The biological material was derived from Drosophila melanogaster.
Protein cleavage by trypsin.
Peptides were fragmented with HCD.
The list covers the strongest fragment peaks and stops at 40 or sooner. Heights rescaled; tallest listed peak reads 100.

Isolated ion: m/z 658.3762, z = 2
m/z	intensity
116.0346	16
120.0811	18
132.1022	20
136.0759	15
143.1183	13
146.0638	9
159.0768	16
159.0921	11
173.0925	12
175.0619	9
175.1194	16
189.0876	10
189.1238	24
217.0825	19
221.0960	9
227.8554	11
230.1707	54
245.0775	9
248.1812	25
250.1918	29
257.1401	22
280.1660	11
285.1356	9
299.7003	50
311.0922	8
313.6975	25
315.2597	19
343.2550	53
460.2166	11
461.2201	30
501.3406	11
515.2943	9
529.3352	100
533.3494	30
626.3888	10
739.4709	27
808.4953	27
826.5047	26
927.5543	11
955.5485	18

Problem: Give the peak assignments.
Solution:
m/z 529.34: b2
m/z 230.17: intact tag
m/z 343.26: b1
m/z 739.47: b4
m/z 808.50: b5-H2O
m/z 826.50: b5
m/z 189.12: y2
m/z 132.10: y1
m/z 217.08: internal SE
m/z 315.26: a1
m/z 955.55: b6
m/z 159.08: internal TG
m/z 173.09: internal AT
m/z 159.09: immonium W
m/z 927.55: a6
m/z 501.34: a2
m/z 189.09: internal SE-CO
m/z 626.39: b3

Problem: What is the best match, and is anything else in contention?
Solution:
#1 [TMT6plex]-IWPISEATGL, probability 0.99

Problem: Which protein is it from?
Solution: Mitochondrial inner membrane protease subunit (CG9240-RA, B3DML2), residues 204 to 213 (not unique: other genes encoding it, 1).

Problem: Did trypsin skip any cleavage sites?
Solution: Missed sites: 0.

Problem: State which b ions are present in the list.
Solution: b1, b2, b3, b4, b5 and b6.

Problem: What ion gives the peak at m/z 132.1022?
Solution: The peak at m/z 132.1022 belongs to y1, i.e. the last residue (L), charge 1+.